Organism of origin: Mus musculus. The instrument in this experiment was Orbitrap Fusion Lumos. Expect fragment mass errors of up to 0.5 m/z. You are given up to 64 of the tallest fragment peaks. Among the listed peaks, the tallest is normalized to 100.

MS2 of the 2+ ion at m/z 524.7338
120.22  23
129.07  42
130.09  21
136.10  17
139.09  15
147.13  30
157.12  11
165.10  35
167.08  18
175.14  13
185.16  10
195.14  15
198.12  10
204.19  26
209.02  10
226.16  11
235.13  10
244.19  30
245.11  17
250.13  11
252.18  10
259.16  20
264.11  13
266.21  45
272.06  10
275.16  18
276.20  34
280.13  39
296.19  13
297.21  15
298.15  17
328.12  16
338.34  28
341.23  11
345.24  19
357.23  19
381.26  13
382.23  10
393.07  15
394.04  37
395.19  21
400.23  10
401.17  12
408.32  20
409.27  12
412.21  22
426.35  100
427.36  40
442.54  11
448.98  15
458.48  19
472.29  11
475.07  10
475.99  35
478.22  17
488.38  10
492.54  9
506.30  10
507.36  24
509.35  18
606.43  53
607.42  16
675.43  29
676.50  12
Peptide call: FQS[+79.9663]PPHAGK
Reliability: 99%
Other possibilities: n/a
PTMs: phosphorylation on S3
Molecular formula: C44H66N13O15P
Calculated monoisotopic mass: 1047.4539 Da
Error: -0.8 ppm
Share of listed intensity explained: 28%
Bonds covered: 7 of 8
Source protein: Sickle tail protein (Skt, A2AQ25)
Species: Mus musculus
Observed mass: 1047.453 Da
Fragment assignments:
129.07  y1-H2O
147.13  y1
204.19  y2
259.16  b2-NH3
275.16  y3
276.20  b2
345.24  b3-H3PO4
412.21  y4
475.99  prec-H3PO4^2+
509.35  y5
606.43  y6
607.42  y6 13C
675.43  y7-H3PO4
676.50  y7-H3PO4 13C